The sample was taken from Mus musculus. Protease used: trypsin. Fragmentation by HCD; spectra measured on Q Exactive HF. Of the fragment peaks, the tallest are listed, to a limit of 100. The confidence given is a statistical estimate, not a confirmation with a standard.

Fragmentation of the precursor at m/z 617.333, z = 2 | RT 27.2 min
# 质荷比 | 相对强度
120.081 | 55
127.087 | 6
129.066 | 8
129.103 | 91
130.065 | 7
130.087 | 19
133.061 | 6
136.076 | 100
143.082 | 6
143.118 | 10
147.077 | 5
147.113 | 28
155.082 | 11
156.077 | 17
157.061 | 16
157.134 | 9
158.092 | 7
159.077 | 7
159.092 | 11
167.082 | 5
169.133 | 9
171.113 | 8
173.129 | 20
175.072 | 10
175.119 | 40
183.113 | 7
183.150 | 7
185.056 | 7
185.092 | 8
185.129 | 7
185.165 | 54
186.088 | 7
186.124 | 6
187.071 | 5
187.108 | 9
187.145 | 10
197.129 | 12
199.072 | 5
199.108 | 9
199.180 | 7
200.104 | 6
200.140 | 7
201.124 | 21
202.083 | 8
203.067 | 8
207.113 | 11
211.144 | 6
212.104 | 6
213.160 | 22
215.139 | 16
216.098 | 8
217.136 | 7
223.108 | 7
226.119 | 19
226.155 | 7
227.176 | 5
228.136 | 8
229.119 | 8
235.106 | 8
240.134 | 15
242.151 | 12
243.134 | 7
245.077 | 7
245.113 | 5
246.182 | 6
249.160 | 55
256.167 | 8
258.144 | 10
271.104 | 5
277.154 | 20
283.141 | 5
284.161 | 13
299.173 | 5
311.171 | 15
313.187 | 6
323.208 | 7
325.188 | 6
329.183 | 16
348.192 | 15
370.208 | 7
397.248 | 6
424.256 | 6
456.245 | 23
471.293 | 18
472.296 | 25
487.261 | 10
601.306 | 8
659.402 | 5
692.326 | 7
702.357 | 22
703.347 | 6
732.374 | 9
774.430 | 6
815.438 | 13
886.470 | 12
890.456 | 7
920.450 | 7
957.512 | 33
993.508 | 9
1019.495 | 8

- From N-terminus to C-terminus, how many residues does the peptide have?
  A total of 11 residues.

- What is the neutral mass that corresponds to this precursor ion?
  1232.651 Da [(m/z − 1.00728) × 2].

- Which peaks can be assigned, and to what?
  175.119 → y1 +R
487.261 → y4 +PSQ
601.306 → y5 +N
702.357 → y6 +T
815.438 → y7 +I
886.470 → y8 +A
957.512 → y9 +A
277.154 → b2 +YI
348.192 → b3 +A
158.092 → y1-NH3
249.160 → a2
256.167 → internal-IAA
311.171 → internal-ITN-H2O
329.183 → internal-ITN
136.076 → imm(Y)

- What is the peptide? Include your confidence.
  YIAAITNPSQR
Certainty: confident, 99%

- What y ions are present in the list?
  y1, y4, y5, y6, y7, y8 and y9.